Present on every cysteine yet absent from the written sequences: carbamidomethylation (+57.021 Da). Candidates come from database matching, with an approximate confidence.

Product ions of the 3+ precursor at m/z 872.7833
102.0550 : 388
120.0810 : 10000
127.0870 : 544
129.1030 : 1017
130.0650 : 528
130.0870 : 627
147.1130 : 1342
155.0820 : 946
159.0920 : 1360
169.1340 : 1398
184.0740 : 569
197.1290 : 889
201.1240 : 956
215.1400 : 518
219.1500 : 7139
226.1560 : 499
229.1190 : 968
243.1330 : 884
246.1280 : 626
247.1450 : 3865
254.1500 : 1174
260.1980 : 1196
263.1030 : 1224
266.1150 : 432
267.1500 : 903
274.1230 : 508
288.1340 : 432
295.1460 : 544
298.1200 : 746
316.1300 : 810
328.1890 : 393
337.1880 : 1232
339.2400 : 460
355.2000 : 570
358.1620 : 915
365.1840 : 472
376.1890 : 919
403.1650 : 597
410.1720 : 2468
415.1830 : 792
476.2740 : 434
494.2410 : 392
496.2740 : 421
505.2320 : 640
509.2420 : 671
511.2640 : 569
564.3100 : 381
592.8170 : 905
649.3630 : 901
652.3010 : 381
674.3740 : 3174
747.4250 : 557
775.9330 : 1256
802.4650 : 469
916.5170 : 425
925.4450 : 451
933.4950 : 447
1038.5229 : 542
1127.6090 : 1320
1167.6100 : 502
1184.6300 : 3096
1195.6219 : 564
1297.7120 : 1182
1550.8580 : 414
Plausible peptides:
- VFFDLEWEGPVLGPNNKPTSEIK: high, 99%
Matched intensity: 87%; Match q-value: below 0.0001; Protein match: Peptidyl-prolyl cis-trans isomerase, mitochondrial (csr-1, P10255); Position in protein: 47-69; Organism: Neurospora crassa; Precursor neutral mass: 2615.328 Da
Assignments:
147.1130 → y1
260.1980 → y2
476.2740 → y4
674.3740 → y6
802.4650 → y7
916.5170 → y8
1127.6090 → y10
564.3100 → y10++
1184.6300 → y11
592.8170 → y11++
1297.7120 → y12
649.3630 → y12++
747.4250 → y14++
1550.8580 → y15
775.9330 → y15++
933.4950 → y17++
247.1450 → b2
509.2420 → b4
129.1030 → y1-H2O
130.0870 → y1-NH3
1167.6100 → y11-NH3
219.1500 → a2
127.0870 → int GP-CO
155.0820 → int GP
169.1340 → int PV-CO
197.1290 → int PV
201.1240 → int DL-CO
215.1400 → int LE-CO
226.1560 → int KP
229.1190 → int DL
243.1330 → int LE
254.1500 → int GPV
263.1030 → int FD
267.1500 → int FF-CO
288.1340 → int EW-CO
295.1460 → int FF
298.1200 → int EW-H2O
316.1300 → int EW
358.1620 → int DLE
376.1890 → int FDL
410.1720 → int FFD
415.1830 → int PTSE
505.2320 → int FDLE
102.0550 → imm(E)
120.0810 → imm(F)
159.0920 → imm(W)

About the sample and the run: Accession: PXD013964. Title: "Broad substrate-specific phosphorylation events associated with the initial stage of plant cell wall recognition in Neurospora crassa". Sample organism: Neurospora crassa. Sample conditions: strain: FGSC 2489; genotype: wild type; medium: Vogel's salts, pre-grown on 2% sucrose; treatment: D-xylose; dose: 2 mM; time: 2 minute. Proteins were subjected to digestion with trypsin. The spectra were recorded on Q Exactive.